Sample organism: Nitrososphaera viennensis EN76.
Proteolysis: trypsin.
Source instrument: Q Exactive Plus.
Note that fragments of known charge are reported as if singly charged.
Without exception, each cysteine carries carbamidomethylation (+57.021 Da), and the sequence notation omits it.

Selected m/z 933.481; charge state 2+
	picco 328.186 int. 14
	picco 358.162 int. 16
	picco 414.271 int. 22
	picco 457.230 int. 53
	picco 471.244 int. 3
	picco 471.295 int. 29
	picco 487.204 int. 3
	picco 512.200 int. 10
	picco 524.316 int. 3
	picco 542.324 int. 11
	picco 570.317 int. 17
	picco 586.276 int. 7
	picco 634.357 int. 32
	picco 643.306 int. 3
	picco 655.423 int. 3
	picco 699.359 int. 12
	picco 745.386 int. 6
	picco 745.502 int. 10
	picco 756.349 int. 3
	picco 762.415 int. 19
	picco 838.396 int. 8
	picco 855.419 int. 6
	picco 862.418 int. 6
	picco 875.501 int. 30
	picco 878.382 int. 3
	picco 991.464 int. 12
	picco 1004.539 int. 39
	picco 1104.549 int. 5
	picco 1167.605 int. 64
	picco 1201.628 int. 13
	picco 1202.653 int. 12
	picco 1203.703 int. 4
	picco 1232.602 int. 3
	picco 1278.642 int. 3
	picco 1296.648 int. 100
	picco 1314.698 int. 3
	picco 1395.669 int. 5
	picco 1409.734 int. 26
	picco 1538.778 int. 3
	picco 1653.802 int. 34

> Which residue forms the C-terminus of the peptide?
K, lysine.

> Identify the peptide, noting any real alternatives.
VIDEIEYELQYGPLGK
Confidence: confident, 99%

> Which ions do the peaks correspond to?
414.271 = y4, 471.295 = y5, 634.357 = y6, 762.415 = y7, 875.501 = y8, 1004.539 = y9, 1167.605 = y10, 1296.648 = y11, 1409.734 = y12, 1538.778 = y13, 1653.802 = y14, 328.186 = b3, 457.230 = b4, 570.317 = b5, 699.359 = b6, 862.418 = b7, 991.464 = b8, 1104.549 = b9, 1232.602 = b10, 1395.669 = b11, 745.386 = y7-NH3, 1278.642 = y11-H2O, 358.162 = internal IDE, 471.244 = internal IDEI, 487.204 = internal DEIE

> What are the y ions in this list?
y4, y5, y6, y7, y8, y9, y10, y11, y12, y13 and y14.